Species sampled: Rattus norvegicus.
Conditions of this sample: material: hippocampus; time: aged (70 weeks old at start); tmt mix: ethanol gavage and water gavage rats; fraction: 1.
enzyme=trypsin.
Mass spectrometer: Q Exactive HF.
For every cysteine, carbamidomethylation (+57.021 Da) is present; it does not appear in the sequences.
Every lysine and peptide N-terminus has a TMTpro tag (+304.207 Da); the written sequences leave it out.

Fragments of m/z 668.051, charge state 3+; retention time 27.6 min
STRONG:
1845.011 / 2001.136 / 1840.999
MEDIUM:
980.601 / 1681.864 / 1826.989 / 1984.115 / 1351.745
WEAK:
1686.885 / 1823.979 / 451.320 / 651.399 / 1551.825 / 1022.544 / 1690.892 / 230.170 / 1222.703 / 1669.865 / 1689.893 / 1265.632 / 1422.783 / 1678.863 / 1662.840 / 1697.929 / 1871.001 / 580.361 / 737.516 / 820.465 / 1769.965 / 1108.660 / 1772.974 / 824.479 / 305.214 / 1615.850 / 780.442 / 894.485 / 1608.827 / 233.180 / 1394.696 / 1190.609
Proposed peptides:
* KAGDQNEAEK (99%)
Theoretical neutral mass: 2001.1313 Da
Matched intensity: 24%
Bonds covered: 7 of 9
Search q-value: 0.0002
From protein: Na(+)/H(+) exchange regulatory cofactor NHE-RF1 (Nherf1, Q9JJ19)
Residues: 130-139
Stretches of unproven order: A2-D4
Assignments:
- tag ion, 305.214
- y1, 451.320
- y2, 580.361
- y3, 651.399
- b1, 737.516
- y4, 780.442
- y5, 894.485
- b4, 980.601
- y6, 1022.544
- b5, 1108.660
- b6, 1222.703
- y9, 1265.632
- b7, 1351.745
- b8, 1422.783
- b9, 1551.825